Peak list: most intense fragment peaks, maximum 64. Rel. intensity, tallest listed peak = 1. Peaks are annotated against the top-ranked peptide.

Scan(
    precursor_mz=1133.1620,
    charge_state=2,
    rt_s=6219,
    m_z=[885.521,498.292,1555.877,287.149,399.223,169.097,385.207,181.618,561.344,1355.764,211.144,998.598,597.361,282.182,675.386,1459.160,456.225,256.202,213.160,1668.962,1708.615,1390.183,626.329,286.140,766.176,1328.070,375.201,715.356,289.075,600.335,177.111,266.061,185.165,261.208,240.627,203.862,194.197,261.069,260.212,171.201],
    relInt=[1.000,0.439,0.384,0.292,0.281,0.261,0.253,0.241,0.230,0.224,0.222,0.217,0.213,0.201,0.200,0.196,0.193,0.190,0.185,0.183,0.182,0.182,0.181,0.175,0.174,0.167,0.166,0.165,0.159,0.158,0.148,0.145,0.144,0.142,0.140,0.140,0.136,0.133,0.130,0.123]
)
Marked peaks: a(2)+ at 185.17, b(2)+ at 213.16, VDA internal at 286.14, VVDA internal at 385.21, DAVL internal at 399.22, PLNM internal at 456.23, b(5)+ at 498.29, y(5)+ at 561.34, b(6)+ at 597.36, PLNMIG internal at 626.33, y(6)+ at 675.39, y(8)+ at 885.52, y(9)+ at 998.60, y(12)+ at 1355.76, y(14)+ at 1555.88, y(15)+ at 1668.96
Likeliest peptide: IVVDAVLSLDELLPLNMIGIK, 0.90
PTMs: none
Molecular formula: C104H181N23O30S
Calculated monoisotopic mass: 2264.3065 Da
Precursor mass error: +1.3 ppm
Intensity explained: 52%
Cleavages seen: 9 of 20
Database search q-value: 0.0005
Protein's organism: Drosophila melanogaster
Neutral mass: 2264.309 Da
Order not shown by the fragments: I1-V2, V3-A5, S8-L9, D10-L12, P14-L15, M17-K21

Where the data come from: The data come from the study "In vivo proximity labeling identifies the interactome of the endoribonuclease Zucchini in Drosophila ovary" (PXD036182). Species of origin: Drosophila melanogaster. Recorded for this sample: material: ovary; genotype: transgenic Zucchini-TurboID; treatment: bait: Zucchini-TurboID; extract: streptavidin-enriched biotinylated peptides. The digest was prepared with trypsin. For these measurements the instrument was Orbitrap Eclipse and fragmentation was done by HCD.